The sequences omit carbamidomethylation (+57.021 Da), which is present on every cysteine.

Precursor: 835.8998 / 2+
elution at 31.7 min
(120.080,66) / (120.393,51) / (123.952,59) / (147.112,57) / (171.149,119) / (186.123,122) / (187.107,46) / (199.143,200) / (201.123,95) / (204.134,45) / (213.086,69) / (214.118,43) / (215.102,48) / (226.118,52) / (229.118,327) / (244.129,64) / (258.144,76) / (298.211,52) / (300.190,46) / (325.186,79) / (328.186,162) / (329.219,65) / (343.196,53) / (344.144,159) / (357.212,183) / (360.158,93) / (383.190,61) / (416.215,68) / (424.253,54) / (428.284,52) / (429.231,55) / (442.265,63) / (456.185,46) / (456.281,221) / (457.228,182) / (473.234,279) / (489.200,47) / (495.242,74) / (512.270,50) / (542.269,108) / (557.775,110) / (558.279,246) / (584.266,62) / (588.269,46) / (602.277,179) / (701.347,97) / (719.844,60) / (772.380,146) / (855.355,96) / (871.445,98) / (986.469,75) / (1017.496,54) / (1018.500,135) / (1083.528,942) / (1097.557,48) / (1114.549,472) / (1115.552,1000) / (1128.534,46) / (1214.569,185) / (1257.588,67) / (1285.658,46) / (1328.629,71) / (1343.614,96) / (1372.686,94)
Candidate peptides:
1. LDVEMPDVAVEGPDGK - 99%
Elemental formula: C71H115N17O27S | Precursor error: -1.1 ppm | Bond coverage: 13 of 15 | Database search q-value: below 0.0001 | Protein match: AHNAK nucleoprotein (AHNAK, A0A8C0MJ24) | Position in protein: 2601-2616 | Taxon: Canis lupus | Residues the ladder does not order: L1-D2, P13-D14
Ions assigned:
147.112  y1
186.123  y2-H2O
187.107  y2-NH3
201.123  a2
204.134  y2
213.086  PD internal
215.102  DV internal
229.118  b2
300.190  a3
328.186  b3
344.144  DVE internal
360.158  VEM internal
383.190  PDVA internal
416.215  y4
429.231  a4
457.228  b4
473.234  y5
542.269  y11 2+
584.266  y6-H2O
588.269  b5
602.277  y6
701.347  y7
772.380  y8
871.445  y9
986.469  y10
1083.528  y11
1214.569  y12
1343.614  y13
Further peaks fit a co-eluting peptide: VVVSGLPPSGSWQDLK/2 at m/z 834.95, with b2 199.143, b3 298.211, b5 442.265, y9 1017.496, y10 1114.549

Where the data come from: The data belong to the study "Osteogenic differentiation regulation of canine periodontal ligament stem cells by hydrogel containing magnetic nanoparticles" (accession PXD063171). Sample organism: Canis lupus lupus. Sample conditions: material: periodontal ligament stem cells. The digesting enzyme was trypsin. For these measurements the instrument was Q Exactive.